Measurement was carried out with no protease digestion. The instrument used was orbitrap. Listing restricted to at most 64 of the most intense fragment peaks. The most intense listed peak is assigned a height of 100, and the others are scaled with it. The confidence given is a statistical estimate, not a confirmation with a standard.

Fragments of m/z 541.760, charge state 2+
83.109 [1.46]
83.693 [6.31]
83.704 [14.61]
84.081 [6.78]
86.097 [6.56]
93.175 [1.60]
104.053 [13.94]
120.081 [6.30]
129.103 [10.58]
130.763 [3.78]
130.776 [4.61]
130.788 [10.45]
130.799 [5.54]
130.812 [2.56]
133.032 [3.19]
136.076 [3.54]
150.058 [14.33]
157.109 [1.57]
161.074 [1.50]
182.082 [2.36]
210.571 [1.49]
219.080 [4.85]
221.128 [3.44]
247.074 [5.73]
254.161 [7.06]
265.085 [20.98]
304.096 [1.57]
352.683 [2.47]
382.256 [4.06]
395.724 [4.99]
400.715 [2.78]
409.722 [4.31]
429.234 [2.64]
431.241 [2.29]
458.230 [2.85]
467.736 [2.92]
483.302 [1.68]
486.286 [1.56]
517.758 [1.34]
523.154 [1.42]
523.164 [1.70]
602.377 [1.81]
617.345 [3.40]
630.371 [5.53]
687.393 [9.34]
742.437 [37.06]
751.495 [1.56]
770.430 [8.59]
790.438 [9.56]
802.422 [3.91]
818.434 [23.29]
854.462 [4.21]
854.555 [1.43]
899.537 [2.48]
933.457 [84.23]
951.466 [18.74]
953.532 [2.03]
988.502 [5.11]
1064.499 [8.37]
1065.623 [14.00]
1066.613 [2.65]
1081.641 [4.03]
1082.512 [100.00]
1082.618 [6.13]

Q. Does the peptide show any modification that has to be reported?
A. Nope.

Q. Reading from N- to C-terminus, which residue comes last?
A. Methionine, written M.

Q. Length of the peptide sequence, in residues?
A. Its length is 9 residues.

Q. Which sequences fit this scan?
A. RPKTFGMDM, 99%

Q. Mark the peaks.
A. 84.081 immonium K-NH3 | 104.053 immonium M | 120.081 immonium F | 150.058 y1 | 247.074 y2-H2O | 254.161 b2 | 265.085 y2 | 304.096 GMD internal | 382.256 b3 | 400.715 b7-H2O 2+ | 409.722 b7 2+ | 458.230 b8-H2O 2+ | 483.302 b4 | 602.377 a5 | 630.371 b5 | 687.393 b6 | 790.438 a7 | 818.434 b7 | 933.457 b8 | 1082.512 parent

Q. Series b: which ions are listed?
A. b2, b3, b4, b5, b6, b7 and b8.

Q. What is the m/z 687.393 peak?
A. The identity of the m/z 687.393 peak is b6: the first 6 residues (RPKTFG), charge 1+.

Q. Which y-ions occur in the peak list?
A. y1 and y2.